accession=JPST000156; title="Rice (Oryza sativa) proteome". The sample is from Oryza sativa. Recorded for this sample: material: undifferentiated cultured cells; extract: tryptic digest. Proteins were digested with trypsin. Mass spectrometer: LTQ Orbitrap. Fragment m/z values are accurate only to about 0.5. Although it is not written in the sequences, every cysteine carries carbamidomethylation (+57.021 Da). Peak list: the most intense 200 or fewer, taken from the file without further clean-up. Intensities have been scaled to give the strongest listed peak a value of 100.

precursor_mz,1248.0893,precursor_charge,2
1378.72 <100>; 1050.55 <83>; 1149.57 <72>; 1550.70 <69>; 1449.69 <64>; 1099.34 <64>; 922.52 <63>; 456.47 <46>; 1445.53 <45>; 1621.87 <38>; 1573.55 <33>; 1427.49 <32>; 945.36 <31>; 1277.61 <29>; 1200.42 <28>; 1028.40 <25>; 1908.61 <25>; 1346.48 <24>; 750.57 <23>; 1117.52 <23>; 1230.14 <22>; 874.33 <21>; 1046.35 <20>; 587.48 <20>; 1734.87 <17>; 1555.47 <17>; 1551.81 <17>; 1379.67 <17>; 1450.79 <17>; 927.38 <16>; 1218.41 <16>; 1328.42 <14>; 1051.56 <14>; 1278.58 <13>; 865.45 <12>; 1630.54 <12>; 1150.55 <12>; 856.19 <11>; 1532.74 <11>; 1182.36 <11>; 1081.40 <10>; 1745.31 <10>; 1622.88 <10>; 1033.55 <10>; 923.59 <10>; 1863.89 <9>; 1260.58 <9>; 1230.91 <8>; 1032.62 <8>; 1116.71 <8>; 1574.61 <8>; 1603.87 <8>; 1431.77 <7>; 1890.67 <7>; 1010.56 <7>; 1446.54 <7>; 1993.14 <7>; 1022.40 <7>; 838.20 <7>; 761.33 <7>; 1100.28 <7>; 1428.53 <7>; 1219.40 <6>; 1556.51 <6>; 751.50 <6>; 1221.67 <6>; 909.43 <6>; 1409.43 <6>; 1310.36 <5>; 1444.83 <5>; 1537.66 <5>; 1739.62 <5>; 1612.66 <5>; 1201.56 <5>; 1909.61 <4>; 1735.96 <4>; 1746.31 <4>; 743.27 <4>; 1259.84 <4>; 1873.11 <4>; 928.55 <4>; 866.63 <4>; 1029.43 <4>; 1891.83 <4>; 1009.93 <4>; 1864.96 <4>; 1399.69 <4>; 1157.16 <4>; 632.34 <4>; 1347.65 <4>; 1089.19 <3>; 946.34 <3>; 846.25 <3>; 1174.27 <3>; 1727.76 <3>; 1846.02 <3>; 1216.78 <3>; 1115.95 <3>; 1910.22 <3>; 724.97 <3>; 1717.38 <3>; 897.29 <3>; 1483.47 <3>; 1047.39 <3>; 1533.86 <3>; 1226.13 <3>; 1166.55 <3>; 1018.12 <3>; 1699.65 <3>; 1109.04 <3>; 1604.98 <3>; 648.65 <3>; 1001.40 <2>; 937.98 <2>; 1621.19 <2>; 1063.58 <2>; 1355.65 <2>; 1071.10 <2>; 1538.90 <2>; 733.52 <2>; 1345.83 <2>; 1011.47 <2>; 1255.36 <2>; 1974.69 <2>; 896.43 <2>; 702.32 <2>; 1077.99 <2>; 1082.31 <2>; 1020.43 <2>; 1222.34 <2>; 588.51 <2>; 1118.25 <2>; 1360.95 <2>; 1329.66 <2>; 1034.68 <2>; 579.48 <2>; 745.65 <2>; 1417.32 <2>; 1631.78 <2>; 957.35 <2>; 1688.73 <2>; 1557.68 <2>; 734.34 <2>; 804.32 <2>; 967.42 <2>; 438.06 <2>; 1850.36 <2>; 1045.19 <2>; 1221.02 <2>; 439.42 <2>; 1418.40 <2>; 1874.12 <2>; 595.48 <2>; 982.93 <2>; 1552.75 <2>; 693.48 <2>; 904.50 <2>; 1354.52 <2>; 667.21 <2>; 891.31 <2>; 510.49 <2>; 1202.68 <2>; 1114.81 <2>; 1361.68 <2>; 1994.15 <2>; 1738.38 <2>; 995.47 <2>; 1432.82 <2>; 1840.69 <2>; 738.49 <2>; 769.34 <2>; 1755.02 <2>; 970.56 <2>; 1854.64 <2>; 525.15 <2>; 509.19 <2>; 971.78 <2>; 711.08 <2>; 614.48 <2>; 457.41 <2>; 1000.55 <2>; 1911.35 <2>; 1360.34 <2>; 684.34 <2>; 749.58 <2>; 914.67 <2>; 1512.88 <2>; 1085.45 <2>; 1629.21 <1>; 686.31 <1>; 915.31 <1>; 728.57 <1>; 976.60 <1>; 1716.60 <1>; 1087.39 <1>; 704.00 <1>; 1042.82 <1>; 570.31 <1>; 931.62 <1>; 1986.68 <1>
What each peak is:
y4	456.47
y5	587.48
y6	750.57
y7	865.45
y8	922.52
y9	1050.55
y10	1149.57
y11	1277.61
y12	1378.72
y13	1449.69
y14	1550.70
y15	1621.87
y16	1734.87
y17	1863.89
b7	632.34
b8	761.33
b9	874.33
b10	945.36
b11	1046.35
b12	1117.52
b13	1218.41
b14	1346.48
b15	1445.53
b16	1573.55
b17	1630.54
b19	1908.61
y9-NH3	1033.55
y11-NH3	1260.58
y13-H2O	1431.77
y14-H2O	1532.74
y15-H2O	1603.87
b8-H2O	743.27
b9-H2O	856.19
b10-H2O	927.38
b11-H2O	1028.40
b12-H2O	1099.34
b13-H2O	1200.42
b17-H2O	1612.66
b18-H2O	1727.76
y19^2 or y9-H2O	1032.62
y4+i	457.41
y5+i	588.51
y6+i	751.50
y7+i	866.63
y8+i	923.59
b10-H2O+i	928.55
b10+i	946.34
b11-H2O+i	1029.43
y9-NH3+i	1034.68
b11+i	1047.39
y9+i	1051.56
b12-H2O+i	1100.28
y10+i	1150.55
b13-H2O+i	1201.56
b13+i	1219.40
y11+i	1278.58
b14+i	1347.65
y12+i	1379.67
y13-H2O+i	1432.82
b15+i	1446.54
y13+i	1450.79
y14+i	1551.81
b16+i	1574.61
y15-H2O+i	1604.98
y15+i	1622.88
y16+i	1735.96
y17+i	1864.96
b19+i	1909.61
Plausible peptides:
1. AGDSTAEELATATQVQGDYMPIAR (confident, 99%)
Elemental formula: C104H167N29O40S; Monoisotopic mass: 2494.1646 Da; Intensity explained: 74%; Residues the ladder does not order: A1-E7, P21-R24